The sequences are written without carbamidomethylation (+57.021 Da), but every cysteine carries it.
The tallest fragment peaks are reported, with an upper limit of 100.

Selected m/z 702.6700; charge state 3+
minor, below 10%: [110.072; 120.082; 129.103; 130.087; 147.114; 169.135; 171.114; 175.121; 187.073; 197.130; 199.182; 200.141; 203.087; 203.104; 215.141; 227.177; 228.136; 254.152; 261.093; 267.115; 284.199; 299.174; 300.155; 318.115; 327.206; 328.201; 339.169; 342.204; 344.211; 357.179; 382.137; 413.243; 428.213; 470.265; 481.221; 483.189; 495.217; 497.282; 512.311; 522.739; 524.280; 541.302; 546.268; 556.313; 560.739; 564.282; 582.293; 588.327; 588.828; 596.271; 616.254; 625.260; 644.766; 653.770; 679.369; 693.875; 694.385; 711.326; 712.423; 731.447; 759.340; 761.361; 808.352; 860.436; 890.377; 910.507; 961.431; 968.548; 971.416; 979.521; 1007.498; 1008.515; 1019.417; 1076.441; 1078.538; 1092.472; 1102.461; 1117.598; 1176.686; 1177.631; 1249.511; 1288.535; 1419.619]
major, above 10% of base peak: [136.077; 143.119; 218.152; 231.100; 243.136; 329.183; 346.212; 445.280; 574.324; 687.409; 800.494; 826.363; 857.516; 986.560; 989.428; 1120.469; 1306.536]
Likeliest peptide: TELTHEDYMEGILEVQAK
P(correct): 90%
Other candidates: none close
Formula: C91H144N22O33S
Calculated mass: 2104.9987 Da
Precursor error: -5.0 ppm
Bond coverage: 13 of 17
Protein match: 26S proteasome regulatory subunit 6A (PSMC3, P17980)
Position in protein: 413-430
Organism: Homo sapiens
Observed mass: 2104.988 Da
Ion assignments: y1 = 147.11, y2 = 218.15, y3 = 346.21, y4 = 445.28, y5 = 574.32, y6 = 687.41, y6^2+ = 344.21, y7 = 800.49, y8 = 857.52, y9 = 986.56, y10 = 1117.60, b2 = 231.10, b5 = 582.29, b7 = 826.36, b8 = 989.43, b8^2+ = 495.22, b9 = 1120.47, b9^2+ = 560.74, b10 = 1249.51, b10^2+ = 625.26, b11 = 1306.54, b11^2+ = 653.77, b12 = 1419.62, y1-H2O = 129.10, y1-NH3 = 130.09, y2-H2O = 200.14, y3-H2O = 328.20, y3-NH3 = 329.18, y5-H2O = 556.31, y9-H2O = 968.55, b5-H2O = 564.28, b7-H2O = 808.35, b8-H2O = 971.42, b9-H2O = 1102.46, b10-H2O^2+ = 616.25, b11-H2O = 1288.54, b11-H2O^2+ = 644.77, a2 = 203.10, a8 = 961.43, a9 = 1092.47, internal-GI-CO = 143.12, internal-GI = 171.11, internal-EG = 187.07, internal-LT-H2O = 197.13, internal-IL-CO = 199.18, internal-LT = 215.14, internal-IL = 227.18, internal-VQ = 228.14, internal-EL = 243.14, internal-ME = 261.09, internal-GIL = 284.20, internal-VQA = 299.17, internal-EGI = 300.16, internal-MEG = 318.12, internal-EVQ-H2O = 339.17, internal-LEV = 342.20, internal-EVQ = 357.18, internal-HED = 382.14, internal-EGIL = 413.24, internal-LEVQ = 470.27, internal-THED = 483.19, immonium H = 110.07, immonium Y = 136.08

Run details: Sample organism: Homo sapiens. Peptide fragmentation: HCD.